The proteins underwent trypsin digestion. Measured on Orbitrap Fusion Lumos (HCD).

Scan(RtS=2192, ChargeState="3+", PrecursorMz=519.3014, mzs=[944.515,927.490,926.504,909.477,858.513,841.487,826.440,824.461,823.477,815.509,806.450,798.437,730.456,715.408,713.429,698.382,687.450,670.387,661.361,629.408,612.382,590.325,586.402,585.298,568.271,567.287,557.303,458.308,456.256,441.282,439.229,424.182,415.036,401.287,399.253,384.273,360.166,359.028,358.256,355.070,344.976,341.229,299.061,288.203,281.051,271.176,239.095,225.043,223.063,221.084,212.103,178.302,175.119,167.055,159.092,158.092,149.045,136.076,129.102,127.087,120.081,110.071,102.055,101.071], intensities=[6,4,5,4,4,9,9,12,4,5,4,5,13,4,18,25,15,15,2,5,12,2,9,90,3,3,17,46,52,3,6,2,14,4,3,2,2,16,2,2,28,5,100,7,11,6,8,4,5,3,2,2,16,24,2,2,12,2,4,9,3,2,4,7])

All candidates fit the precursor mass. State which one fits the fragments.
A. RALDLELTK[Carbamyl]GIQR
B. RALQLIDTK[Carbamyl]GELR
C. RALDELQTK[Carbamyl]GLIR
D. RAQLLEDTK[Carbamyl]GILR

C, sequence RALDELQTK[Carbamyl]GLIR. How many b and y ions match? 5 for A, 3 for B, 13 for C and 8 for D.

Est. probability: 0.90
What each peak is: {"585.30": "b5", "456.26": "b4", "458.31": "y4", "698.38": "b6", "713.43": "y6-17", "557.30": "a5", "175.12": "y1", "670.39": "a6", "730.46": "y6", "612.38": "y5-17", "841.49": "y7-17", "826.44": "b7", "101.07": "immonium Q", "288.20": "y2", "439.23": "b4-17", "271.18": "y2-17", "629.41": "y5", "341.23": "b3", "858.51": "y7", "909.48": "b8-18", "401.29": "y3", "102.06": "immonium E", "927.49": "b8", "568.27": "b5-17", "567.29": "b5-18", "441.28": "y4-17", "158.09": "y1-17"}